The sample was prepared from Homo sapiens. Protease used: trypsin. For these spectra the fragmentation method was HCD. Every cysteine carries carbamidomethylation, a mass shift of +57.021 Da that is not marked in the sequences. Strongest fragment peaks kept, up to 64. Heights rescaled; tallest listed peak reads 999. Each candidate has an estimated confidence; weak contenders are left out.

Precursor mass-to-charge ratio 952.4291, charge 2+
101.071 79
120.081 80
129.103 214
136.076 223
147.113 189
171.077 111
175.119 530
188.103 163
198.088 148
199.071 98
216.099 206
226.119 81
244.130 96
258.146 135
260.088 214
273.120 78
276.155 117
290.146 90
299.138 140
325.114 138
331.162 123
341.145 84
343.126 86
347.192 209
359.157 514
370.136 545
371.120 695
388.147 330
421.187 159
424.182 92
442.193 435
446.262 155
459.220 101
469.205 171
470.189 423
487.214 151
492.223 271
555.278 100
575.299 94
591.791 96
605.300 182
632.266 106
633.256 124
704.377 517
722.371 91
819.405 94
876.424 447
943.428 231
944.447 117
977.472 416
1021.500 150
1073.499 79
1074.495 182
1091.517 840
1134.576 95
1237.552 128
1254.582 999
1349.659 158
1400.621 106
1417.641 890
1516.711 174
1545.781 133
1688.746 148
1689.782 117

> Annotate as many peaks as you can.
y1 175.119; y2 290.146; y3 421.187; y4 492.223; y6 704.377; y7 819.405; y8 876.424; y9 977.472; y10 1091.517; y11 1254.582; y12 1417.641; y13 1516.711; y15 1688.746; b2 216.099; b3 273.120; b4 388.147; b5 487.214; y10-H2O 1073.499; y10-NH3 1074.495; y11-NH3 1237.552; y12-NH3 1400.621; b2-H2O 198.088; b2-NH3 199.071; b4-H2O 370.136; b4-NH3 371.120; b5-H2O 469.205; b5-NH3 470.189; b6-H2O 632.266; b6-NH3 633.256; a1 101.071; a2 188.103; a5 459.220; precursor-H2O++ 943.428; int(SGD) 260.088; Y immonium 136.076

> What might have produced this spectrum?
QSGDVYYNTGDVLAMDR, probability 0.99
Probable co-eluting peptide: KDDPVTNLNNAFEVAEK (2+, m/z 952.47): y1 147.113; b2 244.130; y2 276.155; y3 347.192; b3 359.157; y4 446.262; b5 555.278; y6 722.371; y9 1021.500; y10 1134.576; y14 1545.781